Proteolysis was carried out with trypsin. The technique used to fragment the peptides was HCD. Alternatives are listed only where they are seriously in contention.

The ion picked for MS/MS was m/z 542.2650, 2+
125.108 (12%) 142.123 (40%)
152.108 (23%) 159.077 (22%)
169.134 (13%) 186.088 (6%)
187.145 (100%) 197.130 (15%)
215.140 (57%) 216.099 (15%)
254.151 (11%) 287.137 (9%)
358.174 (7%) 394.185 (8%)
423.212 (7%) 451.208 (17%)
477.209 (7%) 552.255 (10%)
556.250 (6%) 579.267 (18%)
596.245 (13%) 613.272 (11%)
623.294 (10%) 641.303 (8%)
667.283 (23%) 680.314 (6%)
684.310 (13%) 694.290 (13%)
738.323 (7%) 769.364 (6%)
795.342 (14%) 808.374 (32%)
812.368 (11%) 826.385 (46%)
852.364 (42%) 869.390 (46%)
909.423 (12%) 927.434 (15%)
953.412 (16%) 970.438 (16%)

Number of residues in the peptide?
11 residues.

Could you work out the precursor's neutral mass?
Result 1082.515 Da; calc: (m/z − 1.00728) × 2.

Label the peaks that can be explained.
m/z 159.077: internal TG
m/z 186.088: internal GGA
m/z 187.145: a2
m/z 197.130: b2-H2O
m/z 215.140: b2
m/z 216.099: internal TGG
m/z 254.151: b3-H2O
m/z 287.137: internal TGGA
m/z 477.209: y10-NH3^2
m/z 556.250: y4
m/z 596.245: y5-NH3
m/z 613.272: y5
m/z 667.283: y6-NH3
m/z 684.310: y6
m/z 738.323: y7-NH3
m/z 795.342: y8-NH3
m/z 812.368: y8
m/z 852.364: y9-NH3
m/z 869.390: y9
m/z 953.412: y10-NH3
m/z 970.438: y10

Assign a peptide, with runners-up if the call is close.
LTGGAAGHQ(deam)DR
Confidence: confident

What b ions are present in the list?
b2.

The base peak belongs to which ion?
The ion a2 gives the peak at m/z 187.145; it corresponds to the first 2 residues (LT), charge 1+, minus CO.

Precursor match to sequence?
Calculated m/z 542.2625 implies an error of +4.6 ppm.